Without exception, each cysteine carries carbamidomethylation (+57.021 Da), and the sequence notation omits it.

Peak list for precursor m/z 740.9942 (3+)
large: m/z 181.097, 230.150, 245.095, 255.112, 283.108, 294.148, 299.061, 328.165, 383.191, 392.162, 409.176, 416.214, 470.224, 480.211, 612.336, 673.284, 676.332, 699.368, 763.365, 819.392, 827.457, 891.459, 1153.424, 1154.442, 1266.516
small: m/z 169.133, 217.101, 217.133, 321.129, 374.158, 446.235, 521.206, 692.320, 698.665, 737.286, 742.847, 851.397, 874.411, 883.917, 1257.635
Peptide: M[Oxidation]PFETDYSDDLKSPVADM[Oxidation]K - 0.99
PTMs: oxidation on M1 and oxidation on M18
Molecular formula: C95H145N21O36S2
Precursor mass error: +0.2 ppm
Bonds covered: 10 of 18
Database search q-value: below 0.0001
Precursor neutral mass: 2219.961 Da
Stretches of unproven order: M1-P2, T5-D6, Y7-L11, P14-V15, M18-K19
Fragment assignments:
y_2: 294.148
y_3: 409.176
y_4: 480.211
y_6: 676.332
y_7: 763.365
y_8: 891.459
y_8^2: 446.235
y_13^2: 742.847
b_2: 245.095
b_3: 392.162
b_4: 521.206
b_6: 737.286
y_2-CH4SO: 230.150
y_4-CH4SO: 416.214
y_6-CH4SO: 612.336
y_7-CH4SO: 699.368
y_8-CH4SO: 827.457
y_12-CH4SO: 1257.635
b_2-CH4SO: 181.097
b_3-CH4SO: 328.165
b_6-CH4SO: 673.284
b_10-CH4SO: 1153.424
b_11-CH4SO: 1266.516
a_2: 217.101
PVAD internal: 383.191

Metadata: The sample under study is from Chlamydomonas reinhardtii. Conditions of this sample: material: soluble secretome of mating gametes; extract: SDS-PAGE gel slice, tryptic digest. Protease for the digest: trypsin. Instrument | Orbitrap Fusion.